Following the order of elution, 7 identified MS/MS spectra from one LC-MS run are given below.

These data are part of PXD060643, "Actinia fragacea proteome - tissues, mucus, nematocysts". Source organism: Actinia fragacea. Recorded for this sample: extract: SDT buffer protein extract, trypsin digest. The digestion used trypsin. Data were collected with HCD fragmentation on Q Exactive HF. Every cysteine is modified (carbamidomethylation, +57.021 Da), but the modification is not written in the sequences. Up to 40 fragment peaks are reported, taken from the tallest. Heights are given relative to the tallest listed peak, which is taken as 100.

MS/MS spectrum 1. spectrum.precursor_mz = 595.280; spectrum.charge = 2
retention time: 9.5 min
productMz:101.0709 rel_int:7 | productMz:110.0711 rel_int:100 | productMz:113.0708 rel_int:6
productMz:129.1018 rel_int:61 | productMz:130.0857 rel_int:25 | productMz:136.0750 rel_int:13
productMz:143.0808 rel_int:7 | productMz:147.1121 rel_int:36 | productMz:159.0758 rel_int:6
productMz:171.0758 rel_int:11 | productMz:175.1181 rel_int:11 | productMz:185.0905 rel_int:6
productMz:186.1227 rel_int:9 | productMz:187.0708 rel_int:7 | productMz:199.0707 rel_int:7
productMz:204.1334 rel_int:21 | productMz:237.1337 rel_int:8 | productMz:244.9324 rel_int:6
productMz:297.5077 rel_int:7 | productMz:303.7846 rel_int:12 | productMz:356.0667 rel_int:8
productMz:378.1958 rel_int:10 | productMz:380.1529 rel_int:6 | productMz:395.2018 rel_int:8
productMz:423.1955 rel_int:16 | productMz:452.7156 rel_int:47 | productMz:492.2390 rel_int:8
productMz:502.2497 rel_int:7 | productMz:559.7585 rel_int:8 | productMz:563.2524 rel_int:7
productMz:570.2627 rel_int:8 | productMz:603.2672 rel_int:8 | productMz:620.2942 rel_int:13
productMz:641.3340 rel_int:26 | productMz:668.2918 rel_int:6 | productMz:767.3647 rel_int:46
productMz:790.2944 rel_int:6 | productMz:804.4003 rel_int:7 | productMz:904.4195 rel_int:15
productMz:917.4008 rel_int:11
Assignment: ADVHFQNSSGK
How sure: high
Not ruled out: none
Order not shown by the fragments: none
Explained peaks: 110.0711 (immonium H) | 129.1018 (y1-H2O) | 452.7156 (y8^2) | 767.3647 (y7) | 147.1121 (y1) | 130.0857 (y1-NH3) | 204.1334 (y2) | 423.1955 (b4) | 904.4195 (y8) | 620.2942 (y6) | 378.1958 (y4) | 186.1227 (y2-H2O) | 492.2390 (y5) | 395.2018 (a4) | 603.2672 (y6-NH3) | 559.7585 (y10^2) | 237.1337 (internal VH) | 570.2627 (b5) | 502.2497 (y9^2) | 101.0709 (immonium Q) | 187.0708 (b2) | 159.0758 (a2)

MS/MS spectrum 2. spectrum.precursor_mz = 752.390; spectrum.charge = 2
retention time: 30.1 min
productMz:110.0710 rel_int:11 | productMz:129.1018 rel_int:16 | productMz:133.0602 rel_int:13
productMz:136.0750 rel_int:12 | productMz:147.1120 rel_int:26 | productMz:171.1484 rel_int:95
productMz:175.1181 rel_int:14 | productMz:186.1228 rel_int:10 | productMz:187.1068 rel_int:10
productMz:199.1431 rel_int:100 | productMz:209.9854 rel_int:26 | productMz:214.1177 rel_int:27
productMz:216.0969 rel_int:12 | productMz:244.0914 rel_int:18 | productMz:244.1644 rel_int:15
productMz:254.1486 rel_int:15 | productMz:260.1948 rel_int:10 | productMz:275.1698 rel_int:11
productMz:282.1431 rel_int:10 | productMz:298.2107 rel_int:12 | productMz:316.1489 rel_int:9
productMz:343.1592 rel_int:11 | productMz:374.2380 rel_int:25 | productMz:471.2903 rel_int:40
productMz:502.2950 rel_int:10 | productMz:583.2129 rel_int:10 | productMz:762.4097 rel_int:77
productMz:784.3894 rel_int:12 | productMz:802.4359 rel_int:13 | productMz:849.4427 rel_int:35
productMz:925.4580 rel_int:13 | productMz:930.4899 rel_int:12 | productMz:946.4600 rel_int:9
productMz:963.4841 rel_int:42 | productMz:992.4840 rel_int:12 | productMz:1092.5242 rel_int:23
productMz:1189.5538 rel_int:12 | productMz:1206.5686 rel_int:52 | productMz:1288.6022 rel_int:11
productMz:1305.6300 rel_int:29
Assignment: VVVNENSPYQNIK
How sure: high
Not ruled out: none
Order not shown by the fragments: P8-Y9
Explained peaks: 199.1431 (b2) | 171.1484 (a2) | 762.4097 (y6) | 1206.5686 (y10) | 963.4841 (y8) | 849.4427 (y7) | 1305.6300 (y11) | 214.1177 (internal VN) | 147.1120 (y1) | 374.2380 (y3) | 1092.5242 (y9) | 244.0914 (internal NE) | 129.1018 (y1-H2O) | 298.2107 (b3) | 216.0969 (internal NE-CO) | 136.0750 (immonium Y) | 1288.6022 (y11-NH3) | 343.1592 (internal VNE) | 502.2950 (y4) | 186.1228 (internal VN-CO) | 260.1948 (y2) | 946.4600 (y8-NH3)

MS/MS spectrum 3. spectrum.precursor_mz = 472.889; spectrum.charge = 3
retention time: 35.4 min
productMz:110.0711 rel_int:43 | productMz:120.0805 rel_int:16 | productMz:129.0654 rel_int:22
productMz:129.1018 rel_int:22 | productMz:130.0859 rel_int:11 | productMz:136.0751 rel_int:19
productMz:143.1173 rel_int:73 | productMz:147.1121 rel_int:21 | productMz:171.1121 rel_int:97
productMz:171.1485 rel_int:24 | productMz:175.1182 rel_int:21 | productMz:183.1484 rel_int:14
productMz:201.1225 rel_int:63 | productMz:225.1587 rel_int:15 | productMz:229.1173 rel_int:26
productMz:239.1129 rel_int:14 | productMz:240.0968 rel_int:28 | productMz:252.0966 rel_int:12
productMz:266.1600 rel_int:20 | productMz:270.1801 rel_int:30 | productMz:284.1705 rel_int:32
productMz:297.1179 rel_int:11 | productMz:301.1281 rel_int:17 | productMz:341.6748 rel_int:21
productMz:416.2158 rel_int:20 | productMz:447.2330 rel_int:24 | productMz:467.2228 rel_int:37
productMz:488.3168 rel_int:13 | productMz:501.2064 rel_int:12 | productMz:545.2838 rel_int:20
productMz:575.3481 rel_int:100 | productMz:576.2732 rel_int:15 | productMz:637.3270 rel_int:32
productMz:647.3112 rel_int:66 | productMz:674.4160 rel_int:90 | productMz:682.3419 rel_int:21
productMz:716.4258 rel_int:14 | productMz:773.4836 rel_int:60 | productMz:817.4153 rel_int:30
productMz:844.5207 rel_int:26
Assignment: ENACFLHCLPR
How sure: fairly high
Not ruled out: none
Order not shown by the fragments: E1-L6, C8-P10
Explained peaks: 110.0711 (immonium H) | 175.1182 (y1) | 682.3419 (y5) | 341.6748 (y5^2) | 545.2838 (y4) | 120.0805 (immonium F) | 297.1179 (b3-H2O)

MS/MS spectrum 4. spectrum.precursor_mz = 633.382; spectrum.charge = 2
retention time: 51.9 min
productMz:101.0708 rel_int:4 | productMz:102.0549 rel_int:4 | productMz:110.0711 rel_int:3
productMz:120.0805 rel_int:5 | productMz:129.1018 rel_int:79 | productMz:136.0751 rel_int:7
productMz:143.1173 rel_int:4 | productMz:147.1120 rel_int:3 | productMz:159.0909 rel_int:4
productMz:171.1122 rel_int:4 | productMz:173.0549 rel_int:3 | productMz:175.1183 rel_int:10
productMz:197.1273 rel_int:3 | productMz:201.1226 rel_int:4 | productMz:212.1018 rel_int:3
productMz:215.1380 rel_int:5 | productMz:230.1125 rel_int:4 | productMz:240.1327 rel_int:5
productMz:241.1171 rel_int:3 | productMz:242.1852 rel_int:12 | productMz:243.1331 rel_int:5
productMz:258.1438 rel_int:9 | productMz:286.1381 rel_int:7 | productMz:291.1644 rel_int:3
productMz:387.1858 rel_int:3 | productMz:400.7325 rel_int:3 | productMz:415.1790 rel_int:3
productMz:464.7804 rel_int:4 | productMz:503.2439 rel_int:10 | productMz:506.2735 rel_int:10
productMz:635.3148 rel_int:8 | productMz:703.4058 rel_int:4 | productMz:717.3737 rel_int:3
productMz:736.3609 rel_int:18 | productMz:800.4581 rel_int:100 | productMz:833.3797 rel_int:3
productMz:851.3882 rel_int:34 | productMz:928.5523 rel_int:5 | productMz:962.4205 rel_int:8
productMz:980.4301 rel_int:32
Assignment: [Gln->pyro-Glu]-QILKPSLNLTR
How sure: fairly high
Not ruled out: none
Order not shown by the fragments: Q1-L3, S6-T10
Explained peaks: 800.4581 (y7) | 175.1183 (y1) | 928.5523 (y8) | 703.4058 (y6) | 464.7804 (y8^2) | 101.0708 (immonium Q) | 400.7325 (y7^2) | 197.1273 (a2)

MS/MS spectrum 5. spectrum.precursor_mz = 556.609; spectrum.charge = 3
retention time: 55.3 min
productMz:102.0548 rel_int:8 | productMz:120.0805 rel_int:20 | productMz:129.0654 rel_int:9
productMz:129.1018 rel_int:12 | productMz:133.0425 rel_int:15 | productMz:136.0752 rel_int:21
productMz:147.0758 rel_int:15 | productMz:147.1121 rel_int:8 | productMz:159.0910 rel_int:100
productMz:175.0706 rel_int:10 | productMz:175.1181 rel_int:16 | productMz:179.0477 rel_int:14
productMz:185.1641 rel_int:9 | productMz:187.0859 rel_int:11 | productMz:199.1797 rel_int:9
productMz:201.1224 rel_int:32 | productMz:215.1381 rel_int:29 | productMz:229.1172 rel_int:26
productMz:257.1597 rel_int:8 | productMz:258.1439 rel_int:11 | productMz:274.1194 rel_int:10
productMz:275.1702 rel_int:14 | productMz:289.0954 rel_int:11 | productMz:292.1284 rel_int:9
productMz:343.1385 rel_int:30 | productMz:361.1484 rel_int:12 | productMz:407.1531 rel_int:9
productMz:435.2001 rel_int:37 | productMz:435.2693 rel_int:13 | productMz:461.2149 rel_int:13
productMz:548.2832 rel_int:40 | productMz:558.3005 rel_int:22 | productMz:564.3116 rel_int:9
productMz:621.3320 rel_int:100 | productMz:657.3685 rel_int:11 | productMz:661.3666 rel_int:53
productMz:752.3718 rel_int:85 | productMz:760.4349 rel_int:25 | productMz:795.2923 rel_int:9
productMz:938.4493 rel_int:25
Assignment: VEYQDCLVLLCQK
How sure: high
Not ruled out: none
Order not shown by the fragments: V1-E2, Y3-C6
Explained peaks: 661.3666 (y5) | 548.2832 (y4) | 435.2001 (y3) | 201.1224 (a2) | 229.1172 (b2) | 760.4349 (y6) | 136.0752 (immonium Y) | 133.0425 (immonium C(cam)) | 275.1702 (y2) | 129.1018 (y1-H2O) | 258.1439 (y2-NH3) | 795.2923 (b6) | 407.1531 (internal YQD) | 147.1121 (y1) | 257.1597 (y2-H2O) | 102.0548 (immonium E)

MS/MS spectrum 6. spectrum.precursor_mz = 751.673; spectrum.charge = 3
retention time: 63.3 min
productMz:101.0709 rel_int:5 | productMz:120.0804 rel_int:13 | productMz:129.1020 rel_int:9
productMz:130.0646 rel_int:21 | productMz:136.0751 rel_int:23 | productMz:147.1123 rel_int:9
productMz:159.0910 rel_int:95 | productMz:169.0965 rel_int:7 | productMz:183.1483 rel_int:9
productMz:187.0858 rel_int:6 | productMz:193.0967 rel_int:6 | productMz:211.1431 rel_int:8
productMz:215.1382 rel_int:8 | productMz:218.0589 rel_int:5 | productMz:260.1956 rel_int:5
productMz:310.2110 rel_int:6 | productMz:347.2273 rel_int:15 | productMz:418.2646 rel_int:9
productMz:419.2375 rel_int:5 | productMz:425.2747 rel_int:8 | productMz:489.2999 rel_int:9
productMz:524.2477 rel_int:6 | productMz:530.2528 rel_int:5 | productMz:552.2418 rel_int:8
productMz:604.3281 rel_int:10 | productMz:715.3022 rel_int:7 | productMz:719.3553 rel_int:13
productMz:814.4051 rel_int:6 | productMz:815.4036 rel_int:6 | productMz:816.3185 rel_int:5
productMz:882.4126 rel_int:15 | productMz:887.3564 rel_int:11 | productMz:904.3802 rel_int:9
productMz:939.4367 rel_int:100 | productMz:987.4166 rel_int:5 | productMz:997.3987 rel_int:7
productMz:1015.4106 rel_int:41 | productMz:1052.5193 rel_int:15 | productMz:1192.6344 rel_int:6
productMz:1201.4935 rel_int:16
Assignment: APYGYYGDQWIGYDDAASLK
How sure: high
Not ruled out: none
Order not shown by the fragments: A1-P2, Y3-Y5, G7-D8
Explained peaks: 939.4367 (y9) | 159.0910 (immonium W) | 1015.4106 (b9) | 136.0751 (immonium Y) | 1201.4935 (b10) | 1052.5193 (y10) | 347.2273 (y3) | 882.4126 (y8) | 719.3553 (y7) | 887.3564 (b8) | 604.3281 (y6) | 129.1020 (y1-H2O) | 489.2999 (y5) | 418.2646 (y4) | 147.1123 (y1) | 552.2418 (b5) | 997.3987 (b9-H2O) | 715.3022 (b6) | 169.0965 (b2) | 524.2477 (a5) | 987.4166 (a9) | 260.1956 (y2) | 101.0709 (immonium Q)

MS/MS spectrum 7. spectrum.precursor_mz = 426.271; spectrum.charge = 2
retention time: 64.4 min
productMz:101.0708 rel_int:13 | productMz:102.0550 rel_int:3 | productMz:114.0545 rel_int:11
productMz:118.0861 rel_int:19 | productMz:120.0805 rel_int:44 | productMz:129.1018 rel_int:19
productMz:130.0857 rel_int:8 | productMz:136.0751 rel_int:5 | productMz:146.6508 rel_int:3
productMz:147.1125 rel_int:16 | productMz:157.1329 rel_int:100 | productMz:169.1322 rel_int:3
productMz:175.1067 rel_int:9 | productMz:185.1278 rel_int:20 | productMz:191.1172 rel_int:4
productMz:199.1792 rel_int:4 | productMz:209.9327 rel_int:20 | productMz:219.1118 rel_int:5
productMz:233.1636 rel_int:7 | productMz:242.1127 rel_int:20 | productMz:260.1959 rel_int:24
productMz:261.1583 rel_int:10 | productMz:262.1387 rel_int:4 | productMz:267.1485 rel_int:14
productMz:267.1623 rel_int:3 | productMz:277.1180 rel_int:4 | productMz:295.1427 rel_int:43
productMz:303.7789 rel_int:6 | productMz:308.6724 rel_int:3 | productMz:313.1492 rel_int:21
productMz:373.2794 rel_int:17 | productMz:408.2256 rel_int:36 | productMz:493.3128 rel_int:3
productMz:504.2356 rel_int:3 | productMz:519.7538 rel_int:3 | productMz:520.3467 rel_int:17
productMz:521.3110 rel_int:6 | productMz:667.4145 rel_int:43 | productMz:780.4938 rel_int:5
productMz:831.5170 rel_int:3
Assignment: ALFFLIK
How sure: high
Not ruled out: none
Order not shown by the fragments: none
Explained peaks: 157.1329 (a2) | 120.0805 (immonium F) | 295.1427 (internal FF) | 667.4145 (y5) | 408.2256 (internal LFF) | 260.1959 (y2) | 185.1278 (b2) | 129.1018 (y1-H2O) | 520.3467 (y4) | 373.2794 (y3) | 147.1125 (y1) | 267.1485 (internal FF-CO) | 261.1583 (internal LF) | 130.0857 (y1-NH3) | 233.1636 (internal LF-CO) | 521.3110 (internal LFFL) | 780.4938 (y6)